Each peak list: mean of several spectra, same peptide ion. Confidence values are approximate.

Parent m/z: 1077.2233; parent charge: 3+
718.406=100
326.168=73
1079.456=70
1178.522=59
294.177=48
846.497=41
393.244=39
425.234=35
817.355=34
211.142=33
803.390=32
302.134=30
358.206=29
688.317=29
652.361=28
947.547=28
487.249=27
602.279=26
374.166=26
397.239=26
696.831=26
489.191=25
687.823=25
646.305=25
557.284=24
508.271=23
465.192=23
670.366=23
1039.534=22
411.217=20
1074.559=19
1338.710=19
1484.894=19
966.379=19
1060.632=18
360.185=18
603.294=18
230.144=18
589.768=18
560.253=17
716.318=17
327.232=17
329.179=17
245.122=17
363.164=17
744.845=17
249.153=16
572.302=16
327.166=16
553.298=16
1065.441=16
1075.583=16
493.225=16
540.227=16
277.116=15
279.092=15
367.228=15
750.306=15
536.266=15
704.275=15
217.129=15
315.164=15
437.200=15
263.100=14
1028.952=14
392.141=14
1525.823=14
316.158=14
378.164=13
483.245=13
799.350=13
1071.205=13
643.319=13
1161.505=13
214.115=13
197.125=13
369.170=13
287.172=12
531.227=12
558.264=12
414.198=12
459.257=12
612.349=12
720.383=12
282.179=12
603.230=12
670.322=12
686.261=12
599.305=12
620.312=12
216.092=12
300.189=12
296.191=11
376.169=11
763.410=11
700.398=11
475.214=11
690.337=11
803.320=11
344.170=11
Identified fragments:
ion	m/z
y2	294.177
y3	393.244
y3++	197.125
y4	508.271
y6	718.406
y7	846.497
y8	947.547
y9	1060.632
y10++	612.349
y11	1338.710
b2	211.142
b3	358.206
b4	487.249
b5	602.279
b6	716.318
b7	817.355
b9	1079.456
b10	1178.522
y6-H2O	700.398
b7-H2O	799.350
b10-NH3	1161.505
a4	459.257
a6	688.317
precursor-H2O+++	1071.205
SVD internal	302.134
PID internal	326.168
NTF internal	363.164
PFE internal	374.166
VDY internal	378.164
FED internal	392.141
PIDV internal	425.234
SVDY internal	465.192
PFED internal	489.191
DYLT internal	493.225
PIDVF internal	572.302
PFEDN internal	603.230
PFEDNT internal	704.275
PID internal 13C	327.166
Sequence: LPFEDNTFDVITN(+0.98)VVSVDYLTKPIDVFK
Probability correct: 99%
Alternative assignments: none in contention
Modified residues: deamidation on N13 | Explained intensity: 52% | Bonds covered: 17 of 27

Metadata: Source organism: Zea mays. Tandem mass spectra were obtained by CID.